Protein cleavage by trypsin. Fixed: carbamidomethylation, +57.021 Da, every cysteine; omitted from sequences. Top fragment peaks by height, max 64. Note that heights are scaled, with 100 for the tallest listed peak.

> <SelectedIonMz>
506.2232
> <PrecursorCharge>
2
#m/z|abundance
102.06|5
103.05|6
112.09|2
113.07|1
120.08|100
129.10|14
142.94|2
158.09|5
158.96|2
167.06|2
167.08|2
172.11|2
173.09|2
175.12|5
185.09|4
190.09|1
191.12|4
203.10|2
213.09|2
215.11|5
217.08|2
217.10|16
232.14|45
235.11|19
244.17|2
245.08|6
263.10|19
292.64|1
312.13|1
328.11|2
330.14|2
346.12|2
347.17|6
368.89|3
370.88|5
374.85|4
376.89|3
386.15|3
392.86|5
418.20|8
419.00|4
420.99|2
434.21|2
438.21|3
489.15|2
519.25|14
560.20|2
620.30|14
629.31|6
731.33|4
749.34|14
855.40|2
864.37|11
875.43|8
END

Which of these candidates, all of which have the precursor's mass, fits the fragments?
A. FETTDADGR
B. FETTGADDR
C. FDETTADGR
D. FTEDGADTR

Answer: C (FDETTADGR).

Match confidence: very strong, 99%
Fragment annotation: E immonium at 102.06, R-NH3 immonium at 112.09, F immonium at 120.08, y1-NH3 at 158.09, int(TA) at 173.09, y1 at 175.12, int(TT-H2O) at 185.09, int(TT) at 203.10, y2-NH3 at 215.11, int(DE-CO) at 217.08, y2 at 232.14, a2 at 235.11, int(DE) at 245.08, b2 at 263.10, int(DET-H2O) at 328.11, y3-NH3 at 330.14, int(DET) at 346.12, y3 at 347.17, y4 at 418.20, y5 at 519.25, y6 at 620.30, y7-H2O at 731.33, y7 at 749.34, y8 at 864.37